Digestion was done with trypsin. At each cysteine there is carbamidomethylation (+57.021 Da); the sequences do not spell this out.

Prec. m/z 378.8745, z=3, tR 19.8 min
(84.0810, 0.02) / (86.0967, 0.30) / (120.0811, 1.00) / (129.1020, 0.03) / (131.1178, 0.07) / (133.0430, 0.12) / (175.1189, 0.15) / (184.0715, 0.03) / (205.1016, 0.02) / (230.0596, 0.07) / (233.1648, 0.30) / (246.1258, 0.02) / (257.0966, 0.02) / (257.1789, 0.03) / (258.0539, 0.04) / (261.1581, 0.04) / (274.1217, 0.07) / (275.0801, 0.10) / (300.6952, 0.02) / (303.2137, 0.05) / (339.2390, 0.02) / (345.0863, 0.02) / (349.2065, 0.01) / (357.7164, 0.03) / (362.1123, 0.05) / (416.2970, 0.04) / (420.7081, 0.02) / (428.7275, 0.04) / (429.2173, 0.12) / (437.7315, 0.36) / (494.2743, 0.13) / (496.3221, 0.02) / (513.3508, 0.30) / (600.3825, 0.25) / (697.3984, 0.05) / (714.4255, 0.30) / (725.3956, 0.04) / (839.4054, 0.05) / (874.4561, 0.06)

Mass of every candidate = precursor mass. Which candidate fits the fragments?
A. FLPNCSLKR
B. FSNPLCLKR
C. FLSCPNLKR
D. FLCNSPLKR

Option D. How many b and y ions match? 7 for A, 4 for B, 7 for C and 13 for D.

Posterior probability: 99%
Fragment assignments: y1 175.1189, y2 303.2137, y3 416.2970, y4 513.3508, y4 2+ 257.1789, y5 600.3825, y5 2+ 300.6952, y6 714.4255, y6 2+ 357.7164, y7 874.4561, y7 2+ 437.7315, y8 2+ 494.2743, b2 261.1581, y4-NH3 496.3221, y6-NH3 697.3984, y6-NH3 2+ 349.2065, y7-H2O 2+ 428.7275, y7-NH3 2+ 429.2173, a2 233.1648, internal LC-CO 246.1258, internal LC 274.1217, internal CN 275.0801, internal PLK 339.2390, internal CNS 362.1123, imm. K-NH3 84.0810, imm. L/I 86.0967, imm. F 120.0811, imm. C(cam) 133.0430